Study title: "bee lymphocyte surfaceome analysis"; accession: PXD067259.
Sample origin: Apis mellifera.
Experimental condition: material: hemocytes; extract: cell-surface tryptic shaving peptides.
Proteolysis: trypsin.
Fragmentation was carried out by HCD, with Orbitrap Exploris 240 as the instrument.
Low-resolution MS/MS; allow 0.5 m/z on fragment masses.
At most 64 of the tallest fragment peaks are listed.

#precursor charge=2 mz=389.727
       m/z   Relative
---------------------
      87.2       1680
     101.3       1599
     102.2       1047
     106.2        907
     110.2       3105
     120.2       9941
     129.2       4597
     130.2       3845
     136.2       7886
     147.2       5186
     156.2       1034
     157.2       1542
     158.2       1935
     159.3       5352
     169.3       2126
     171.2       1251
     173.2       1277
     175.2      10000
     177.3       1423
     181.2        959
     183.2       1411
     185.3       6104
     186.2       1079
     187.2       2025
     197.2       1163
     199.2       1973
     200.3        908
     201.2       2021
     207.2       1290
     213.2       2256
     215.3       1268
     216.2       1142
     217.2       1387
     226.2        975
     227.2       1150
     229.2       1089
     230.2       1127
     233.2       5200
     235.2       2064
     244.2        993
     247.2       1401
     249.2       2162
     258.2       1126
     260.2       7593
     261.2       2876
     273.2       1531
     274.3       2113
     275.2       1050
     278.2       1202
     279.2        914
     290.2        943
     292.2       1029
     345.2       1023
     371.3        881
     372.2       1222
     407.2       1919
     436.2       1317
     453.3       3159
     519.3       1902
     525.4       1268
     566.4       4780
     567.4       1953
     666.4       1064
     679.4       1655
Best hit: KAATPYK
How sure: 0.55
Alternatives: none
Precursor neutral mass: 777.439 Da
Marked peaks:
101.3 a1
129.2 y1-H2O
136.2 immonium Y
147.2 y1
183.2 b2-NH3
292.2 y2-H2O
372.2 b4
407.2 y3